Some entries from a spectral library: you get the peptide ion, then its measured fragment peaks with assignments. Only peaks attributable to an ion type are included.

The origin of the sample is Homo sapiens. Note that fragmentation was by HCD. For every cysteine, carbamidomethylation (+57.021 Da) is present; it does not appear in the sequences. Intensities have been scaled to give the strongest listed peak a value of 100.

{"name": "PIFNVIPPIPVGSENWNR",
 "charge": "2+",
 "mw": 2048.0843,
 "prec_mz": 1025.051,
 "x": [120.081, 159.092, 169.134, 175.119, 183.150, 186.125, 197.130, 211.145, 214.119, 262.119, 308.198, 327.204, 358.213, 361.188, 444.262, 455.232, 472.256, 474.272, 543.331, 554.299, 571.325, 589.287, 667.387, 683.350, 1016.530, 1058.500, 1268.641, 1348.678, 1365.692, 1478.778, 1577.837],
 "i": [15, 7, 3, 6, 28, 3, 3, 26, 5, 9, 3, 2, 11, 13, 2, 4, 27, 5, 15, 10, 50, 3, 4, 18, 2, 11, 5, 5, 100, 13, 2],
 "annotation": ["imm(F)", "imm(W)", "int. PV-CO", "y1", "a2", "int. NV-CO", "int. PV", "b2", "int. NV", "int. FN", "int. IPP", "int. NVI", "b3", "int. FNV", "a4", "b4-NH3", "b4", "int. IFNV", "a5", "b5-NH3", "b5", "y4", "b6-NH3", "y12++", "precursor-NH3++", "y9", "y11", "y12-NH3", "y12", "y13", "y14"]}
Confidence in the match: confident, 99%

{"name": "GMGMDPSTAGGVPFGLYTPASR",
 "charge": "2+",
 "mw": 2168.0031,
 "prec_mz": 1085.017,
 "x": [120.082, 136.077, 161.075, 175.120, 189.070, 213.089, 246.092, 262.150, 304.096, 413.215, 415.237, 430.243, 471.219, 474.148, 492.160, 531.292, 676.247, 694.357, 777.294, 807.436, 839.442, 848.331, 864.456, 905.353, 962.373, 1011.527, 1043.427, 1061.446, 1091.541, 1108.583, 1207.668, 1264.663, 1321.701, 1392.734, 1493.792, 1580.811, 1677.862, 1792.902],
 "i": [1, 6, 1, 4, 4, 3, 7, 1, 5, 2, 1, 21, 2, 2, 4, 13, 2, 10, 4, 1, 12, 7, 12, 1, 5, 5, 5, 13, 2, 100, 2, 11, 32, 14, 7, 2, 21, 4],
 "annotation": ["imm(F)", "imm(Y)", "a2", "y1", "b2", "int. DP", "b3", "y2", "int. GMD", "y4-NH3", "int. PFGL", "y4", "int. PSTAGG", "b5-H2O", "b5", "y5", "b7", "y6", "b8", "y7", "y17++", "b9", "y8", "b10", "b11", "y9", "b12-H2O", "b12", "y10-NH3", "y10", "y11", "y12", "y13", "y14", "y15", "y16", "y17", "y18"]}
Confidence in the match: confident, 99%

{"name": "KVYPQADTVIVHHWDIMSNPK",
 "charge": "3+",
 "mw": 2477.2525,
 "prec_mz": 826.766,
 "x": [110.073, 129.104, 136.077, 147.114, 210.162, 211.147, 226.121, 226.157, 228.173, 244.168, 275.126, 296.153, 324.148, 341.184, 358.212, 363.242, 373.227, 374.208, 391.238, 412.187, 445.244, 513.235, 564.274, 576.289, 612.302, 632.804, 676.380, 682.333, 689.373, 696.689, 697.023, 738.880, 739.385, 744.906, 751.044, 788.406, 802.419, 804.399, 821.092, 837.955, 838.940, 895.456, 895.964, 896.456, 903.470, 931.972, 951.999, 952.507, 987.500, 990.480, 996.004, 1002.533, 1017.519, 1035.525, 1044.532, 1098.585, 1109.068, 1109.552, 1115.620, 1118.064, 1126.063, 1127.542, 1175.593, 1176.096, 1214.689, 1264.599, 1351.745, 1363.670, 1476.750],
 "i": [25, 54, 8, 4, 8, 4, 12, 10, 8, 38, 3, 18, 35, 5, 7, 15, 21, 7, 35, 14, 9, 4, 29, 9, 7, 16, 9, 4, 13, 19, 30, 3, 6, 8, 27, 3, 5, 13, 10, 3, 10, 6, 8, 10, 3, 14, 4, 5, 10, 33, 12, 9, 3, 7, 100, 5, 5, 6, 9, 12, 33, 31, 9, 16, 14, 19, 11, 9, 7],
 "annotation": ["imm(H)", "y1-H2O", "imm(Y)", "y1", "b2-H2O", "b2-NH3", "int. PQ", "y2-H2O", "b2", "y2", "int. HH", "int. HW-CO", "int. HW", "y3-NH3", "y3", "a3", "b3-H2O", "b3-NH3", "b3", "int. PQAD", "y4", "int. PQADT", "y9++", "y5", "int. PQADTV", "y10++", "b12++", "y11++", "y6", "y18+++", "y18+++ iso1", "y12++", "y12++ iso1", "b13++", "y19+++", "y13++", "b7", "y7", "precursor-NH3+++", "b14++", "y14++", "b15++", "b15++ iso1", "y15++", "b8", "y16++", "b16++", "b16++ iso1", "y17-NH3++", "y8", "y17++", "b9", "b17++", "y18-H2O++", "y18++", "b10-NH3", "b19-H2O++", "b19-NH3++", "b10", "b19++", "y19++", "y9", "y20++", "y20++ iso1", "b11", "y10", "b12", "y11", "y12"]}
Confidence in the match: confident, 99%

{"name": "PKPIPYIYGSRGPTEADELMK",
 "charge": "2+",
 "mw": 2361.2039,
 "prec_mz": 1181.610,
 "x": [129.103, 130.087, 147.113, 226.155, 261.124, 278.154, 323.210, 339.241, 374.211, 391.241, 408.296, 436.291, 520.281, 618.288, 809.485, 921.969, 955.462, 963.968, 964.470, 986.488, 1043.038, 1069.037, 1108.557, 1109.067, 1133.078, 1172.604, 1173.104, 1390.662, 1553.734, 1909.931, 1926.935, 1971.991, 2137.069],
 "i": [38, 3, 3, 23, 9, 9, 3, 14, 4, 4, 5, 22, 18, 2, 3, 4, 10, 33, 46, 9, 11, 100, 10, 16, 10, 5, 18, 4, 5, 3, 46, 3, 9],
 "annotation": ["y1-H2O", "y1-NH3", "y1", "b2", "y2-NH3", "y2", "b3", "int. KPI", "y3-NH3", "y3", "a4", "b4", "y4", "y5-NH3", "b7", "b17++", "y17-NH3++", "y17++", "y17++ iso1", "b18++", "b19++", "y19++", "b20++", "b20++ iso1", "y20++", "precursor-H2O++", "precursor-NH3++", "y13", "y14", "y17-NH3", "y17", "b18", "y19"]}
Confidence in the match: confident, 99%

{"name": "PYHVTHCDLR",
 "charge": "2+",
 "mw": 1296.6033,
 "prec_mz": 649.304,
 "x": [110.072, 136.076, 175.120, 209.140, 233.128, 237.135, 239.114, 243.113, 288.203, 301.129, 398.183, 400.198, 469.255, 497.252, 510.245, 514.174, 519.253, 563.262, 598.300, 600.782, 601.280, 700.320, 801.368, 900.437, 1010.408, 1037.491],
 "i": [100, 8, 13, 14, 15, 19, 3, 2, 78, 11, 31, 4, 4, 4, 3, 3, 50, 10, 5, 10, 11, 15, 60, 33, 13, 13],
 "annotation": ["imm(H)", "imm(Y)", "y1", "int. HV-CO", "a2", "int. HV", "int. TH", "b2-H2O", "y2", "int. YH", "b3", "int. YHV", "a4", "b4", "y8-H2O++", "int. THCD", "y8++", "y4", "b5", "y9++", "y9++ iso1", "y5", "y6", "y7", "b8", "y8"]}
Confidence in the match: probable, 90%